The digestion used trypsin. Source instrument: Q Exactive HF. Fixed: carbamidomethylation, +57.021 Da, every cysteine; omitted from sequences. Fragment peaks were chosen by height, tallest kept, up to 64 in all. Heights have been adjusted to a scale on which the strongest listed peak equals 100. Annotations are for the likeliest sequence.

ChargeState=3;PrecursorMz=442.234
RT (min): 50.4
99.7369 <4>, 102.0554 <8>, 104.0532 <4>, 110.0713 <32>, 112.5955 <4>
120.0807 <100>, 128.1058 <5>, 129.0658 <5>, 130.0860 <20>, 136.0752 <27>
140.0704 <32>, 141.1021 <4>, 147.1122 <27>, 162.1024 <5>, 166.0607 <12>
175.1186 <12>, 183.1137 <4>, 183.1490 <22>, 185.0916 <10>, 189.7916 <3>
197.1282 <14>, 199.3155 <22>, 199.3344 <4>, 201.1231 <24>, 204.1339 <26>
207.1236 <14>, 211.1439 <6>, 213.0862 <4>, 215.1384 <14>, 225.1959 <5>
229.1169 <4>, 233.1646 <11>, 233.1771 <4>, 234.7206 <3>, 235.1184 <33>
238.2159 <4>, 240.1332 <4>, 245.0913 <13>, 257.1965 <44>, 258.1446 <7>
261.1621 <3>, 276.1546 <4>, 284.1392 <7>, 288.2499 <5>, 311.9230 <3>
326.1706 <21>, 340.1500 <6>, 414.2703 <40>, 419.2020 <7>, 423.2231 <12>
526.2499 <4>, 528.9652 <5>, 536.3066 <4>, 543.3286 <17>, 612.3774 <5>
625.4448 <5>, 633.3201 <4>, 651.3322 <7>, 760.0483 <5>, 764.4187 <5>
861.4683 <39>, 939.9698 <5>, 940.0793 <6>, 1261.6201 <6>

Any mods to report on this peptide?
No.

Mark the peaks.
  102.0554 E immonium
  110.0713 H immonium
  120.0807 F immonium
  130.0860 y1-NH3
  147.1122 y1
  213.0862 b2-NH3
  258.1446 y2-H2O
  276.1546 y2
  326.1706 y5++
  423.2231 y3
  536.3066 y4
  633.3201 y5-H2O
  651.3322 y5
  764.4187 y6
  861.4683 y7

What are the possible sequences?
QTPHPLDLFEK 0.99

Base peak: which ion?
Assignment for m/z 120.0807: F immonium, i.e. the immonium ion of phenylalanine.

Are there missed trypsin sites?
No.

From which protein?
3-hydroxyacyl-CoA dehydrogenase (A0A3Q0KPR5), residues 100 to 110 (not unique: other genes encoding it, 1).